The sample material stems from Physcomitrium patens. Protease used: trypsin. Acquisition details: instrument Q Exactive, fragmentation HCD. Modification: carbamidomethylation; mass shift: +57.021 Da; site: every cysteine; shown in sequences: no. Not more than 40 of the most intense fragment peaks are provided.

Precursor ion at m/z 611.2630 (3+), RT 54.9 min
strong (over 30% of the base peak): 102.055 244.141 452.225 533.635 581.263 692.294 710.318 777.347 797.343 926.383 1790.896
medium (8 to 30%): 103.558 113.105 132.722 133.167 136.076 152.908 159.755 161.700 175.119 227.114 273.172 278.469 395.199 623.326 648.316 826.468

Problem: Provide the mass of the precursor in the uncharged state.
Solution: M = (m/z − 1.00728) × 3 = 1830.767 Da.

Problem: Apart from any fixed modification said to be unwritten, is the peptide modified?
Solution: None to report.

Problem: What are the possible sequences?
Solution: SRPSYGEEESEEGGYR
ID confidence: 99%

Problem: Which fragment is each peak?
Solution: 581.26: y5, 452.23: y4, 777.35: b7, 102.06: imm E, 926.38: y8, 710.32: y6, 692.29: y6-H2O, 797.34: y7, 244.14: b2, 136.08: imm Y, 395.20: y3, 227.11: b2-NH3, 648.32: b6, 175.12: y1

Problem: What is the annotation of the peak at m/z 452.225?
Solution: m/z: 452.225 | Ion: y4 | Description: the last 4 residues (GGYR), charge 1+

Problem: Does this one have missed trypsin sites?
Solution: Missed sites: 0.

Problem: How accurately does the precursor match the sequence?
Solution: The calculated value is m/z 611.2625, and the resulting error is +0.8 ppm.

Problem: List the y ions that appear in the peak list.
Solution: y1, y3, y4, y5, y6, y7 and y8.